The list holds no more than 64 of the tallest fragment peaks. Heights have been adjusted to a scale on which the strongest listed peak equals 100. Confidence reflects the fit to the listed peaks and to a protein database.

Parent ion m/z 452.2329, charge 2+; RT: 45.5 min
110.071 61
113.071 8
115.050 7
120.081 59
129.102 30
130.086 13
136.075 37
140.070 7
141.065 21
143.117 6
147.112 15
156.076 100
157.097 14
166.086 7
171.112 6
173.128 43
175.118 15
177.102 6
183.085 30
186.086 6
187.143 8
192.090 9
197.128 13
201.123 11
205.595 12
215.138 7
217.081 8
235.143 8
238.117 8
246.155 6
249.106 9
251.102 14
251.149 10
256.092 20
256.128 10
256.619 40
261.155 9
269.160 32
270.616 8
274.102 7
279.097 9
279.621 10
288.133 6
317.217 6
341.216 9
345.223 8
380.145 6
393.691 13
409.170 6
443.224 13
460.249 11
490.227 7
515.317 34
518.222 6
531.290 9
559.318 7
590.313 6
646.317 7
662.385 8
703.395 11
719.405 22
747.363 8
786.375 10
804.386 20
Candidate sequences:
1) VGTDYVLH 99%
Cleavages seen: 6 of 7
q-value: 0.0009
Protein match: Probable voltage-dependent anion-selective channel, putative (Bma-vdac-1, A0A4E9ETX3)
Species: Brugia malayi
Cleavage: one end was not made by the enzyme
Peak annotations:
| m/z | ion |
|---|---|
| 156.076 | y1+ +H |
| 269.160 | y2+ +L |
| 531.290 | y4+ +YV |
| 646.317 | y5+ +D |
| 747.363 | y6+ +T |
| 804.386 | y7+ +G |
| 157.097 | b2+ +VG |
| 251.149 | y2-H2O+ |
| 786.375 | y7-H2O+ |
| 393.691 | y7-H2O++ |
| 518.222 | b5-H2O+ |
| 129.102 | a2+ |
| 443.224 | precursor-H2O++ |
| 256.092 | internal GTD-H2O |
| 274.102 | internal GTD |
| 380.145 | internal TDY |
| 110.071 | imm. H |
| 136.075 | imm. Y |

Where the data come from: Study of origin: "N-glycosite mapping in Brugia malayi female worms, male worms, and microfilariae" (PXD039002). The sample originates from Brugia malayi. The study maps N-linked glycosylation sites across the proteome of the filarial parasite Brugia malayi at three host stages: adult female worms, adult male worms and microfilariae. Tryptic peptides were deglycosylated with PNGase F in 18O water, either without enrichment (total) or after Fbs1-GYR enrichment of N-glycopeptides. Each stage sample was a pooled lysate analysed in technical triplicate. Sample details: material: microfilariae; time: microfilariae; treatment: PNGase F deglycosylation in 18O water; extract: total tryptic peptides (no enrichment). Enzyme used for proteolysis: trypsin. Which instrument and fragmentation? Q Exactive and HCD.